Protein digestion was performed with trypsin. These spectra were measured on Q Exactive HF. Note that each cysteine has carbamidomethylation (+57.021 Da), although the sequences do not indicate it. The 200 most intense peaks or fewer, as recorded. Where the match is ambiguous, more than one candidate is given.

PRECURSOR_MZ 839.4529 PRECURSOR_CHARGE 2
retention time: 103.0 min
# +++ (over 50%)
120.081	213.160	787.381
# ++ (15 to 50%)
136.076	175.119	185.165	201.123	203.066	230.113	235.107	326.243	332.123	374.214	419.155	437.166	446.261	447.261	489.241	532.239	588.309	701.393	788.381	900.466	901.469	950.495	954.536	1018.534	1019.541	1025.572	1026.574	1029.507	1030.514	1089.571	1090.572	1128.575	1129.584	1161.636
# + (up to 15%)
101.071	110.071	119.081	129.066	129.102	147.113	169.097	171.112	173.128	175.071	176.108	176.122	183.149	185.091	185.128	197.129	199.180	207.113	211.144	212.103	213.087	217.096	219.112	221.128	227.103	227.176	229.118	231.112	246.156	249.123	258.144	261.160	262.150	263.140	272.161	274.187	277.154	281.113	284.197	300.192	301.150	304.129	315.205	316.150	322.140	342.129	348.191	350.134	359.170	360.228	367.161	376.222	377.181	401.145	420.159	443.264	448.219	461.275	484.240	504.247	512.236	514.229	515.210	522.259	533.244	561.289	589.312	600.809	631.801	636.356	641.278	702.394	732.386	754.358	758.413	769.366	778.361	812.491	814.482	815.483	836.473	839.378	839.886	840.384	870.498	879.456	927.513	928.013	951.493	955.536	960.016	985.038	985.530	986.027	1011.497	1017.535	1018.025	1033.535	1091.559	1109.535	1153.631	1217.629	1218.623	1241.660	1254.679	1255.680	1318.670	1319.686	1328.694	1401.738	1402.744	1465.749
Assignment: VLFTQAGM[+15.9949]LLVDQAR (prob. 99%)
Modified residues: oxidation on M8
Bond coverage: 12 of 14
Neutral mass: 1676.891 Da
Order not fixed by the main ion series: V1-L2, G7-M8
Peak identities: y1 = 175.119 | y2 = 246.156 | y3 = 374.214 | y4 = 489.241 | y5 = 588.309 | y6 = 701.393 | y7 = 814.482 | y9 = 1018.534 | y10 = 1089.571 | y11 = 1217.629 | y12 = 1318.670 | y13 = 1465.749 | b2 = 213.160 | b3 = 360.228 | b4 = 461.275 | y9-CH4SO = 954.536 | y10-CH4SO = 1025.572 | y11-CH4SO = 1153.631 | y11-NH3++ = 600.809 | y12-CH4SO = 1254.679 | y13-CH4SO = 1401.738 | b4-H2O = 443.264 | a2 = 185.165 | TQA internal = 301.150 | LLV internal = 326.243 | FTQ-H2O internal = 359.170 | FTQ internal = 377.181 | FTQA internal = 448.219 | imm(Q) = 101.071 | imm(F) = 120.081 | y1 iso1 = 176.122 | y5 iso1 = 589.312 | y6 iso1 = 702.394 | y7 iso1 = 815.483 | y9-CH4SO iso1 = 955.536 | y9 iso1 = 1019.541 | y10-CH4SO iso1 = 1026.574 | y10 iso1 = 1090.572 | y11 iso1 = 1218.623 | y12-CH4SO iso1 = 1255.680 | y13-CH4SO iso1 = 1402.744